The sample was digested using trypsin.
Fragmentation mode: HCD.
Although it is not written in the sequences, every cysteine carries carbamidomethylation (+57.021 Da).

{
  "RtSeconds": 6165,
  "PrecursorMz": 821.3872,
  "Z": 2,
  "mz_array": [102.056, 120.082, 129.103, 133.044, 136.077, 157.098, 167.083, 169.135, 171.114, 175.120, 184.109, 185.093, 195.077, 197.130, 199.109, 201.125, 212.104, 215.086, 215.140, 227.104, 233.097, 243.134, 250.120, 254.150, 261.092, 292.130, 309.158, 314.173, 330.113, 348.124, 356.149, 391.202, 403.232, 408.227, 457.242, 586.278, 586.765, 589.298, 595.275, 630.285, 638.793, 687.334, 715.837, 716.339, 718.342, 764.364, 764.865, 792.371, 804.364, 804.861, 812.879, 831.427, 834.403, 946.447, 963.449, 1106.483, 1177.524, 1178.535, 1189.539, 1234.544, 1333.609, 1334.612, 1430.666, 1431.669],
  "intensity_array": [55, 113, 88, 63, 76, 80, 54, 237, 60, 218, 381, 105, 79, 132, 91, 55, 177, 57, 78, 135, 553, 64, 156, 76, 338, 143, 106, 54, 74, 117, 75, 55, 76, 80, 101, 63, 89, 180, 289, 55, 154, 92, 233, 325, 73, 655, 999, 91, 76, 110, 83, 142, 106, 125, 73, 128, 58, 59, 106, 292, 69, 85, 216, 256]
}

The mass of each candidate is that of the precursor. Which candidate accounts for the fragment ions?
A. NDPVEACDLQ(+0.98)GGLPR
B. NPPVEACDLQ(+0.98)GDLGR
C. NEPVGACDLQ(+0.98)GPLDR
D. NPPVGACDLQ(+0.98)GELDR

D.

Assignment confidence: 99%
Ions assigned:
* 764.865 = y14++ iso1
* 764.364 = y14++
* 184.109 = a2
* 716.339 = y13++ iso1
* 1234.544 = y11
* 1431.669 = y13 iso1
* 715.837 = y13++
* 175.120 = y1
* 1430.666 = y13
* 589.298 = y5
* 212.104 = b2
* 292.130 = b3-NH3
* 831.427 = y7
* 1106.483 = y9
* 946.447 = y8
* 309.158 = b3
* 1334.612 = b13-H2O
* 812.879 = precursor-NH3++
* 408.227 = b4
* 195.077 = b2-NH3
* 254.150 = internal PVG
* 403.232 = y3
* 718.342 = y6
* 1333.609 = y12
* 133.044 = Imm-C(cam)
* 1178.535 = y10 iso1
* 1177.524 = y10
* 102.056 = Imm-E
* 391.202 = b4-NH3